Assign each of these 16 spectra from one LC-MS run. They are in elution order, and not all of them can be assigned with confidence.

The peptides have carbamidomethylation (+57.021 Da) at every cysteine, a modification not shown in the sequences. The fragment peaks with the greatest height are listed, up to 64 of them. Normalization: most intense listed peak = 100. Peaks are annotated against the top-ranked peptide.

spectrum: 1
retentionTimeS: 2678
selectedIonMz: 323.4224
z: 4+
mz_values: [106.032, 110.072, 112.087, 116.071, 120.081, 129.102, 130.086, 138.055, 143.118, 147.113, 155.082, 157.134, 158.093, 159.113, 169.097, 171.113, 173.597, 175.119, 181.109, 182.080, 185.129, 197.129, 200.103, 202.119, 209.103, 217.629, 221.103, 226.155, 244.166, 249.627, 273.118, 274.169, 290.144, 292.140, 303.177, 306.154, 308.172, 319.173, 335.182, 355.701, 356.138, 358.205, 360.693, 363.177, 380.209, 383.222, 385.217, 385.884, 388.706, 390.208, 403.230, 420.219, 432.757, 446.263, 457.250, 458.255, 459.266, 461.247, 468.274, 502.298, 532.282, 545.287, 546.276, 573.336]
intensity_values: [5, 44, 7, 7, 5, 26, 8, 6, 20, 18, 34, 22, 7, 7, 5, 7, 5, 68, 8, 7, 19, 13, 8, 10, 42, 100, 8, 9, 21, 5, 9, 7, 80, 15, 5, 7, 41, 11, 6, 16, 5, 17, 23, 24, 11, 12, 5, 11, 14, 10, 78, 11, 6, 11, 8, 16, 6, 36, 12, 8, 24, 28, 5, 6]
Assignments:
110.072 → imm(H)
112.087 → imm(R-17)
129.102 → y1-18
130.086 → y1-17
147.113 → y1
155.082 → b2-64
226.155 → y2-18
244.166 → y2
292.140 → b3-64
356.138 → b3
358.205 → y9(3+)
363.177 → b4-64
383.222 → y6(2+)
432.757 → y7(2+)
459.266 → y8-18(2+)
468.274 → y8(2+)
Matches:
* AM[+15.9949]HAVIDRHPK [probable, 90%]
Modified residues: oxidation on M2

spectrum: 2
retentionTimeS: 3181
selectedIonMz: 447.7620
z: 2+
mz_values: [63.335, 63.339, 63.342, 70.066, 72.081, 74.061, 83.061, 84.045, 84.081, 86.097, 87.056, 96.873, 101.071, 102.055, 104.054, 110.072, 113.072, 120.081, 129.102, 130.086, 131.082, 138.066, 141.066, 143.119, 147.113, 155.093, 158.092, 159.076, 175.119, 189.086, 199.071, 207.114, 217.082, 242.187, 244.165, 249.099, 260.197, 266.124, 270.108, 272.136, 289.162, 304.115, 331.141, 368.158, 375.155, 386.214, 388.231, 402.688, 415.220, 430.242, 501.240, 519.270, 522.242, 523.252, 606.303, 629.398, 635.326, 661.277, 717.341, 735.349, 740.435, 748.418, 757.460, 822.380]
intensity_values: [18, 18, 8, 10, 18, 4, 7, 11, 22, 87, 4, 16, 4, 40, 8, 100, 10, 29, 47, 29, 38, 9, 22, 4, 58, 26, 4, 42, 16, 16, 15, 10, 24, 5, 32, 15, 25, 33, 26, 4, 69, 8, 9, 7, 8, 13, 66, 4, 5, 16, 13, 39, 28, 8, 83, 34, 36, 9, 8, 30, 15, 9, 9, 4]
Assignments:
84.045 → imm(Q-17)
84.081 → imm(K-17)
86.097 → imm(L/I)
101.071 → imm(Q)
110.072 → imm(H)
129.102 → y1-18
130.086 → y1-17
147.113 → y1
242.187 → y2-18
249.099 → b2-17
260.197 → y2
266.124 → b2
522.242 → b6
629.398 → y7
635.326 → b7
740.435 → y8-17
757.460 → y8
Matches:
* HQGAGAILK [secure, 99%]
Modified residues: none
Further peaks fit a co-eluting peptide: ASESMVGGR (2+), giving b2 159.076, y1 175.119, y3 289.162, y4 388.231, y5 519.270, y6 606.303, y7 735.349, y8 822.380

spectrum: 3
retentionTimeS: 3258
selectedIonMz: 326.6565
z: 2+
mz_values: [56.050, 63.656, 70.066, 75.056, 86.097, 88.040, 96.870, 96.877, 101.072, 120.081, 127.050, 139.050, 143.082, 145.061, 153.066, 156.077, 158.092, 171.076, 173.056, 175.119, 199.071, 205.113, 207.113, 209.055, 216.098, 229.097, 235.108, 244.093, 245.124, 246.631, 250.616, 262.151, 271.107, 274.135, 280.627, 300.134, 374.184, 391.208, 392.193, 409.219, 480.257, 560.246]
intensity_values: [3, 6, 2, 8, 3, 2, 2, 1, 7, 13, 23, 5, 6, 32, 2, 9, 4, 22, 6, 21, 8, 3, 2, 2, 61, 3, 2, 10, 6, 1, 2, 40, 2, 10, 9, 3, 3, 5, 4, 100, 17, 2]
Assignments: -
Matches: unknown

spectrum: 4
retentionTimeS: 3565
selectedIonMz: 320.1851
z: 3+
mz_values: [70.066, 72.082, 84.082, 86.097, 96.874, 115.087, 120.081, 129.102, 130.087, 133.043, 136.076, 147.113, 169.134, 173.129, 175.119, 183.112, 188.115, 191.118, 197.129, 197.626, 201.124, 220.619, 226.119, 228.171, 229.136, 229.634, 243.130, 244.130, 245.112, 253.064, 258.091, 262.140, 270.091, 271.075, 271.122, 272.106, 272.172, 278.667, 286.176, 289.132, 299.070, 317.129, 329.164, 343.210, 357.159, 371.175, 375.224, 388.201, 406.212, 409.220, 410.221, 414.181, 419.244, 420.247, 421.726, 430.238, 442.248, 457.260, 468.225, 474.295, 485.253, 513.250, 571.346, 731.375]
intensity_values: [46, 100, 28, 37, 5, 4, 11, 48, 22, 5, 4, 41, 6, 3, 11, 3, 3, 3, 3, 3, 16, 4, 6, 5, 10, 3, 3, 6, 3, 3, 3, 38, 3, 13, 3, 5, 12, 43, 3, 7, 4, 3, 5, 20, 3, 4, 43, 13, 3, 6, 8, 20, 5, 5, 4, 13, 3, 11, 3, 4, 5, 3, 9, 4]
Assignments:
70.066 → imm(P)
72.082 → imm(V)
84.082 → imm(K-17)
86.097 → imm(L/I)
129.102 → y1-18
130.087 → y1-17
133.043 → imm(C(cam))
147.113 → y1
169.134 → internal PV-28
188.115 → y3(2+)
191.118 → y5(3+)
197.129 → internal PV
228.171 → b2
229.136 → y4-17(2+)
243.130 → b4(2+)
244.130 → y2-18
245.112 → y2-17
258.091 → internal CP
262.140 → y2
286.176 → y5(2+)
289.132 → internal KC
357.159 → internal CPV
371.175 → b3-17
375.224 → y3
388.201 → b3
421.726 → y7-17(2+)
430.238 → y7(2+)
457.260 → a4
468.225 → b4-17
474.295 → y4
485.253 → b4
571.346 → y5
731.375 → y6
Matches:
* VKCPVLDK [secure, 99%]
Modified residues: only the fixed ones

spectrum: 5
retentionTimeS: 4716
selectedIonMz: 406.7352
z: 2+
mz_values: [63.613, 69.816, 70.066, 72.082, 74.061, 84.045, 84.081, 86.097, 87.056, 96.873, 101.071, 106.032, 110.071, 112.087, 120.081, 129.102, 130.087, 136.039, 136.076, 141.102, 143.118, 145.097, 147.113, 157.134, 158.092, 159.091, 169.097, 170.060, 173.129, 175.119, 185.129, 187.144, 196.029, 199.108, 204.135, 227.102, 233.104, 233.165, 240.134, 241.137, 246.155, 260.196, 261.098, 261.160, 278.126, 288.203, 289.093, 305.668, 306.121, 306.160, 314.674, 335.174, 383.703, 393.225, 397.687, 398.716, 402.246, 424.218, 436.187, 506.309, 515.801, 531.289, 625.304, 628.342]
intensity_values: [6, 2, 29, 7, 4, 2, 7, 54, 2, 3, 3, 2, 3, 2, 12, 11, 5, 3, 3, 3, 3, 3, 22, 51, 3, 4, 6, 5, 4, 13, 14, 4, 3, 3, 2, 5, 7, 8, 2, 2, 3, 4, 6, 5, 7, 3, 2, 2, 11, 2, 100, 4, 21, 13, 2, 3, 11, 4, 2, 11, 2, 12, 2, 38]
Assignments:
70.066 → imm(P)
84.045 → imm(E-18)
86.097 → imm(L/I)
87.056 → imm(N)
112.087 → imm(R-17)
157.134 → a2
158.092 → y1-17
175.119 → y1
185.129 → b2
199.108 → internal PE-28
227.102 → internal PE
288.203 → y2
305.668 → y5-18(2+)
306.160 → y5-17(2+)
314.674 → y5(2+)
402.246 → y3
531.289 → y4
628.342 → y5
Matches:
* ALPENLR [favoured, 80%]

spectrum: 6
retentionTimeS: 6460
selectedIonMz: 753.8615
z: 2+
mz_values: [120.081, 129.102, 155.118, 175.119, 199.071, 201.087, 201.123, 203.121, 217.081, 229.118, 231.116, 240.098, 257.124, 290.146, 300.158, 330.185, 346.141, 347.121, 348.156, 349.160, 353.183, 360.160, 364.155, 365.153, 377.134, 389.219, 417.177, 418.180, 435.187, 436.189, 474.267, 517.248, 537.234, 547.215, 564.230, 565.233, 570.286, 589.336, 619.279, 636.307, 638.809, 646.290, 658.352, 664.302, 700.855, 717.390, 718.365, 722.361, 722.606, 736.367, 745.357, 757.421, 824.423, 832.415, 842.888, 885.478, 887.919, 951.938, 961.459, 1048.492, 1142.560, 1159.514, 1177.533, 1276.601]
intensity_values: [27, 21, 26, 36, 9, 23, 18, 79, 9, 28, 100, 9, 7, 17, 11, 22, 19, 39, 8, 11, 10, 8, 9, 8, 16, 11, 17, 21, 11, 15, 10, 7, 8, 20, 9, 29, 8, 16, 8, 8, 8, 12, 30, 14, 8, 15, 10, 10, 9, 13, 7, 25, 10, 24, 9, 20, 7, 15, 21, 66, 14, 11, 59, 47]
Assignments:
175.119 → y1
199.071 → internal ES-18
201.123 → internal SL
203.121 → a2
217.081 → internal ES
229.118 → internal VE
231.116 → b2
290.146 → y2
330.185 → b3
360.160 → internal MVE
389.219 → y3
589.336 → y5
638.809 → y11(2+)
717.390 → y6
832.415 → y7
961.459 → y8
1048.492 → y9
1159.514 → y10-18
1177.533 → y10
1276.601 → y11
Matches:
* VMVESEDQSLVDR [secure, 99%]
Modified residues: none

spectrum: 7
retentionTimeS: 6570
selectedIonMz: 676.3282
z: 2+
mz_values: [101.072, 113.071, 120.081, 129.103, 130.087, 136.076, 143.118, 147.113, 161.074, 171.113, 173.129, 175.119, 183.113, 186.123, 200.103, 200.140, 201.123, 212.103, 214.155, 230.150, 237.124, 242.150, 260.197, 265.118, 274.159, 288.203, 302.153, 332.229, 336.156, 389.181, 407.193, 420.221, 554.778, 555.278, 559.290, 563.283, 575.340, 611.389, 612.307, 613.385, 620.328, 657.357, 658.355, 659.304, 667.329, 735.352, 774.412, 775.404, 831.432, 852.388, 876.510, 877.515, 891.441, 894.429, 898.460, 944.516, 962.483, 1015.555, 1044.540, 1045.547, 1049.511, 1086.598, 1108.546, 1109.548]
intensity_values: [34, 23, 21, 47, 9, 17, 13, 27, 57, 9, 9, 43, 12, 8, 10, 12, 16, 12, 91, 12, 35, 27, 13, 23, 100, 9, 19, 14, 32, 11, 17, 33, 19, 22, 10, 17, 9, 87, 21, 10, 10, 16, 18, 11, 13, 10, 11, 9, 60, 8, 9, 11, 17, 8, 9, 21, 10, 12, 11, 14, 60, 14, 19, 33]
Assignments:
129.103 → y1-18
130.087 → y1-17
147.113 → y1
200.140 → y2-18
201.123 → y2-17
302.153 → y6-17(2+)
620.328 → y6
735.352 → y7
891.441 → y9
962.483 → y10
1049.511 → y11
Matches:
* [+42.0106]-M[+15.9949]ISAGVDSSDLAK [probable, 90%]
Modified residues: acetylation on the N-terminus and oxidation on M1

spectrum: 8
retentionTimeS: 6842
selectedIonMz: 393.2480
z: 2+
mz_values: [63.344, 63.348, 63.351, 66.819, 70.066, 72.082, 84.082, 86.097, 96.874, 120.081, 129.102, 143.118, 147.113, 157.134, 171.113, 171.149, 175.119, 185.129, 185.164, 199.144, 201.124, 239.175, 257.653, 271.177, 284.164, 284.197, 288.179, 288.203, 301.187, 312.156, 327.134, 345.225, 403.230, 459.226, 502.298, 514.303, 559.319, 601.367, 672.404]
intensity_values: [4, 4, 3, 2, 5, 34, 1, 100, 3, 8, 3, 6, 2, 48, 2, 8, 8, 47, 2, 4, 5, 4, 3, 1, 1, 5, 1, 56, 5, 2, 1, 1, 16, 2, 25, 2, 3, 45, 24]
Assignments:
72.082 → imm(V)
86.097 → imm(L/I)
143.118 → internal AV-28
157.134 → a2
171.113 → internal AV
171.149 → internal VV-28
175.119 → y1
185.129 → b2
199.144 → internal VV
271.177 → y2-17
284.197 → b3
288.203 → y2
301.187 → y5(2+)
403.230 → y3
502.298 → y4
601.367 → y5
672.404 → y6
Matches:
* LAVVDLR [probable, 95%]
Modified residues: none

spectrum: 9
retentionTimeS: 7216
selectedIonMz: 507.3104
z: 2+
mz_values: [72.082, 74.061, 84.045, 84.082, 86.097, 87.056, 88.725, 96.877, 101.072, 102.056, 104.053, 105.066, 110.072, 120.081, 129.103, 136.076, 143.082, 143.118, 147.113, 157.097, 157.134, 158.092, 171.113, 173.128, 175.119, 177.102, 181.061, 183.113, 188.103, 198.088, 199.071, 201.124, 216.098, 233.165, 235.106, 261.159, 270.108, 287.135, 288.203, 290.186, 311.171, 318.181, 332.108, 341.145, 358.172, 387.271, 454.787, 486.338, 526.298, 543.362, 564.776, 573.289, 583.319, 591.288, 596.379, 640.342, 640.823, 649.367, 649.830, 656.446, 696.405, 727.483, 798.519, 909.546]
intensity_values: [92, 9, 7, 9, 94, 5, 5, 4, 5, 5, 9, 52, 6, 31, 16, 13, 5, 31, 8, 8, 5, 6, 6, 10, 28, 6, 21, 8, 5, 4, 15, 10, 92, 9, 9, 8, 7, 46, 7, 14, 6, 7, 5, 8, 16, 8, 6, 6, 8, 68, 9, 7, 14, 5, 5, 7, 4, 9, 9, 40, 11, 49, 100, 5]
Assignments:
72.082 → imm(V)
84.045 → imm(Q-17)
86.097 → imm(L/I)
101.072 → imm(Q)
129.103 → internal GV-28
143.082 → internal AA
143.118 → internal LG-28
157.097 → internal GV
158.092 → y1-17
171.113 → internal LG
175.119 → y1
188.103 → a2
198.088 → b2-18
199.071 → b2-17
216.098 → b2
270.108 → b3-17
287.135 → b3
288.203 → y2
341.145 → b4-17
358.172 → b4
387.271 → y3
486.338 → y4
543.362 → y5
656.446 → y6
727.483 → y7
798.519 → y8
909.546 → y9-17
Matches:
* SQAALGVVLR [secure, 99%]
Modified residues: none

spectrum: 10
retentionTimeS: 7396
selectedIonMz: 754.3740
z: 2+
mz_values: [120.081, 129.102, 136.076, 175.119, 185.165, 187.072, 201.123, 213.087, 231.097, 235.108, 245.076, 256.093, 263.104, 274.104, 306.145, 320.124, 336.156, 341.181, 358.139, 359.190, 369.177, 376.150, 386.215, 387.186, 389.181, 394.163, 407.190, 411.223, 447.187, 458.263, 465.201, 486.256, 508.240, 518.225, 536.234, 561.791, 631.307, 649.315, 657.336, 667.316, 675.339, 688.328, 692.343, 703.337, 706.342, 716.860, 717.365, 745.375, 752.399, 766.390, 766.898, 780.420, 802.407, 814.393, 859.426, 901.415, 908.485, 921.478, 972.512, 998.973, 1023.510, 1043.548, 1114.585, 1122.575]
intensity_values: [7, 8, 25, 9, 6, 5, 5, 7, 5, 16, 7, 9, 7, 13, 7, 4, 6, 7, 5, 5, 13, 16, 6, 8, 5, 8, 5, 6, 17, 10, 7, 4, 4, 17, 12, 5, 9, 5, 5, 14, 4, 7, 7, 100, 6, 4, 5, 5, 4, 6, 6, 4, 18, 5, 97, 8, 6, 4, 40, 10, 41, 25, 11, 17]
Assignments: -
Matches: no confident match

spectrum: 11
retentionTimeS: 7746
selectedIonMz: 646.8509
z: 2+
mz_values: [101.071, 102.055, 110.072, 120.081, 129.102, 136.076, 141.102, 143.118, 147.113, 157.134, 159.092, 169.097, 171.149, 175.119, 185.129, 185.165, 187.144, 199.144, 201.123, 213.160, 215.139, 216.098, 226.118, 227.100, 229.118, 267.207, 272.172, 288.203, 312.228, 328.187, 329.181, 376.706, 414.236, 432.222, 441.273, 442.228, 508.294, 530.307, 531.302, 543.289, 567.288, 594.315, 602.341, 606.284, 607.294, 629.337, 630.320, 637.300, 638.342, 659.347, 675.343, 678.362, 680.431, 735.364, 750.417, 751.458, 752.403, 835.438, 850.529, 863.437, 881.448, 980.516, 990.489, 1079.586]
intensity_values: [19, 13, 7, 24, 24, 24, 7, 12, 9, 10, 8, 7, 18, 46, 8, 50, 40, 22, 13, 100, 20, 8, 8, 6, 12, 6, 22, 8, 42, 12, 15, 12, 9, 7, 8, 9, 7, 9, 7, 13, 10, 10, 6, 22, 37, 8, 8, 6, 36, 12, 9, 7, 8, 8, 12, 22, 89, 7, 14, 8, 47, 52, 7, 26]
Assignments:
102.055 → imm(E)
136.076 → imm(Y)
175.119 → y1
288.203 → y2
543.289 → b5
638.342 → p-17(2+)
750.417 → y6
Matches:
* RIGTDLEGYIR [probable, 90%]
Modified residues: none

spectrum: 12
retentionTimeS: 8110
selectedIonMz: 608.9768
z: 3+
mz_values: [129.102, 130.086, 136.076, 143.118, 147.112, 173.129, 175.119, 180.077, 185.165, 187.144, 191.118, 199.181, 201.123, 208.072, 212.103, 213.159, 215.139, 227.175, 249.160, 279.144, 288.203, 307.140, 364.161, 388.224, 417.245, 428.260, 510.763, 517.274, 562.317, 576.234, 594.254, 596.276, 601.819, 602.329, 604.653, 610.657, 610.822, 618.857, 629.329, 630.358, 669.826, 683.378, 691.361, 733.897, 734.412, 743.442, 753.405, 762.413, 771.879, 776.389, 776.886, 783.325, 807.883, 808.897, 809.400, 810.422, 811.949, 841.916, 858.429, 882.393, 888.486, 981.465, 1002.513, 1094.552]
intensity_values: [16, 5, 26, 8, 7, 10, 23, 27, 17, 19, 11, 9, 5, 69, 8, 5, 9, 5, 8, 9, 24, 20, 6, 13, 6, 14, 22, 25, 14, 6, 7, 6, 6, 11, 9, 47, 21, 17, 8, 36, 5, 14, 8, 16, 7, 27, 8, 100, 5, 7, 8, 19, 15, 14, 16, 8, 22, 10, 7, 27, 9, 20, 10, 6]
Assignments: -
Matches: unassigned

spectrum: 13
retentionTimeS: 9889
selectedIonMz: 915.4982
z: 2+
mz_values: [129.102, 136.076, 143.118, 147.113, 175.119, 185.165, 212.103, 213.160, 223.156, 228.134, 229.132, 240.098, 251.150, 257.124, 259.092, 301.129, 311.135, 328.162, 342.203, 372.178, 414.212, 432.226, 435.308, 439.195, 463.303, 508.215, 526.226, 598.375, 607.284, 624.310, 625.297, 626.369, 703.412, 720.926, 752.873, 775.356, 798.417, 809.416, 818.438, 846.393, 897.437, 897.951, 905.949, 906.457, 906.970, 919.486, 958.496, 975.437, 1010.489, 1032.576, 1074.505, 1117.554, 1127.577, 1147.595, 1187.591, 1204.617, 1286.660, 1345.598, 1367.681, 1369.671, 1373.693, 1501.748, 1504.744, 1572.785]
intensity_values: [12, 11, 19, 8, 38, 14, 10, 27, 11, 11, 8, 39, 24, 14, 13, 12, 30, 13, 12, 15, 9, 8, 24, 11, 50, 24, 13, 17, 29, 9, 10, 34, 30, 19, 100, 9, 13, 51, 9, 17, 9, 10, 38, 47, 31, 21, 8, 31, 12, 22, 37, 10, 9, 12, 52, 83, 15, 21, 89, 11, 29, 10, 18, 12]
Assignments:
136.076 → imm(Y)
175.119 → y1
185.165 → a2
213.160 → b2
223.156 → internal LH-28
228.134 → internal NL
251.150 → internal LH
301.129 → internal HY
414.212 → internal LHY
435.308 → a4
463.303 → b4
598.375 → a5
626.369 → b5
703.412 → y6
752.873 → y13(2+)
798.417 → b7
809.416 → y14(2+)
818.438 → y7
919.486 → y8
1032.576 → y9
1127.577 → b10
1147.595 → y10
1187.591 → y11-17
1204.617 → y11
1367.681 → y12
1504.744 → y13
Matches:
* LVLHYGDLTDSTNLIR [probable, 90%]
Modified residues: none

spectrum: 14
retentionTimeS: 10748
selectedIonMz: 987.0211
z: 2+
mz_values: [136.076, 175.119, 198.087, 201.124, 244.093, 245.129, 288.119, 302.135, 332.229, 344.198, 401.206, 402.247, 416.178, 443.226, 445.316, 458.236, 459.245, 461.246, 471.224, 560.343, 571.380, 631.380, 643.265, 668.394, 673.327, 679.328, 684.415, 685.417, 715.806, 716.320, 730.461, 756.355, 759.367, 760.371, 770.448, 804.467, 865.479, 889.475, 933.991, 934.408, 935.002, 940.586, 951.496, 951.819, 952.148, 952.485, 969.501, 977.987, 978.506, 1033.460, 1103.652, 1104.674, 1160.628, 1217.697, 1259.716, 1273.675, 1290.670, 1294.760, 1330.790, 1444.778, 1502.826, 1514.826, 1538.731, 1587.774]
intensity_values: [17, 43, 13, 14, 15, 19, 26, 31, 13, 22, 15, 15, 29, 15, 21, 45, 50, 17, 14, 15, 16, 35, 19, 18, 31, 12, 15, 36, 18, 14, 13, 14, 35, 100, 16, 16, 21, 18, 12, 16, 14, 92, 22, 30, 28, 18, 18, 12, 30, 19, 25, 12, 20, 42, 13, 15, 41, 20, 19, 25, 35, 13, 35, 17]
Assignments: -
Matches: none found

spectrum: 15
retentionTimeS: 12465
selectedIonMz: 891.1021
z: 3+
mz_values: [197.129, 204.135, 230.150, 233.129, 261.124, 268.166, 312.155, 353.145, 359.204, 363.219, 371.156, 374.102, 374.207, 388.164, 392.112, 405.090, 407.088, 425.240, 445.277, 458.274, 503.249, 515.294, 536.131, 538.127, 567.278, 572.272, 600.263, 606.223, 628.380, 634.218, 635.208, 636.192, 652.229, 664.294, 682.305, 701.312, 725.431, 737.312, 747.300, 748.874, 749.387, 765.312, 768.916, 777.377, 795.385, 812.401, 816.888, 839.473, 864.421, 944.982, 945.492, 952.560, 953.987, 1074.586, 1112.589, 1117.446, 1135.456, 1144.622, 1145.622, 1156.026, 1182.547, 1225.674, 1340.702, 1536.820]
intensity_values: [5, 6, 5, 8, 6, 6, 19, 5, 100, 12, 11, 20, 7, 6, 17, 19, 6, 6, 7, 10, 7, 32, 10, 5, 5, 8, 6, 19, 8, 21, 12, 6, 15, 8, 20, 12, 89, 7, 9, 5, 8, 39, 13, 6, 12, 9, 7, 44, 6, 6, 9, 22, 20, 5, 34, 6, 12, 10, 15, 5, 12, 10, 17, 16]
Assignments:
197.129 → internal PV
233.129 → internal PY-28
261.124 → internal PY
268.166 → internal PLG
312.155 → internal PVD
359.204 → y3
363.219 → y7(2+)
371.156 → internal PDGT
374.102 → b3-18
374.207 → internal PYL
388.164 → internal CLN
392.112 → b3
425.240 → internal PVDI
458.274 → y4
515.294 → y5
567.278 → internal PDGTPV
628.380 → y6
634.218 → b5-18
652.229 → b5
701.312 → b6-64
725.431 → y7
747.300 → b6-18
765.312 → b6
768.916 → y14(2+)
839.473 → y8
944.982 → y18-18(2+)
945.492 → y18-18(2+)+i
952.560 → y9
953.987 → y18(2+)
1112.589 → y10
1117.446 → b10-18
1135.456 → b10
1225.674 → y11
1340.702 → y12
1536.820 → y14
Matches:
* EDM[+15.9949]PYLPDGTPVDICLNPLGVPSR [secure, 99%]
Modified residues: oxidation on M3

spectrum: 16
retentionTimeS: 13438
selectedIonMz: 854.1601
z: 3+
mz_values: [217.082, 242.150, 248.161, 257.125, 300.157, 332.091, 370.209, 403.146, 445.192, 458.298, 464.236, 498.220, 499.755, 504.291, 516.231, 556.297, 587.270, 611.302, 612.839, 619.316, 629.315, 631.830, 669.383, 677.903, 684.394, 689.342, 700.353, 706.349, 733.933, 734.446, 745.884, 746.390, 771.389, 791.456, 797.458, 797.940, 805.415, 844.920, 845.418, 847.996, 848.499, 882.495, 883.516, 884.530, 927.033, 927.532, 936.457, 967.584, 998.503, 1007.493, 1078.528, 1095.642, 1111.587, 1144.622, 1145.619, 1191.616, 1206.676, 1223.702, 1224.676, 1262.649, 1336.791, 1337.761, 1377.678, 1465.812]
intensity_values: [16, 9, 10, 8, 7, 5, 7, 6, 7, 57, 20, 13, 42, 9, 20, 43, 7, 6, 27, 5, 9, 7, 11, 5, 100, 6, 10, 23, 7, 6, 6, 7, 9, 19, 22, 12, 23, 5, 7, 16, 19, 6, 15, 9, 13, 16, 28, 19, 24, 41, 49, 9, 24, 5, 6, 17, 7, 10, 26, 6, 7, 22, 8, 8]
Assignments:
242.150 → internal LQ
248.161 → y2
257.125 → internal QQ
370.209 → internal LQQ
458.298 → y4
464.236 → b10(2+)
499.755 → b11(2+)
556.297 → b12(2+)
612.839 → b13(2+)
669.383 → b14(2+)
684.394 → y6
882.495 → b18(2+)
967.584 → y9
998.503 → b11
1095.642 → y10
1111.587 → b12
1223.702 → y11
1224.676 → b13
1336.791 → y12
1337.761 → b14
1465.812 → b15
Matches:
* RASANSPTAAALLLQQLGIPEPLTK [probable, 90%]
Modified residues: none

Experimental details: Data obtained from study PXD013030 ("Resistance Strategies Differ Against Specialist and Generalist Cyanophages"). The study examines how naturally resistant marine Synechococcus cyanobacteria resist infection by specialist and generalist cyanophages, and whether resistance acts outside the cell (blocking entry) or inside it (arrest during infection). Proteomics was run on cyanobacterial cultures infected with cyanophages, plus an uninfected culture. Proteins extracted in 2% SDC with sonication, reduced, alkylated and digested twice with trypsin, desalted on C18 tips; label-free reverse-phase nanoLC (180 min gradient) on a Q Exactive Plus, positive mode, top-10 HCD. Sample conditions: organism: Synechococcus; treatment: cyanophage infection. The digest was prepared with trypsin. Fragmentation was carried out by HCD.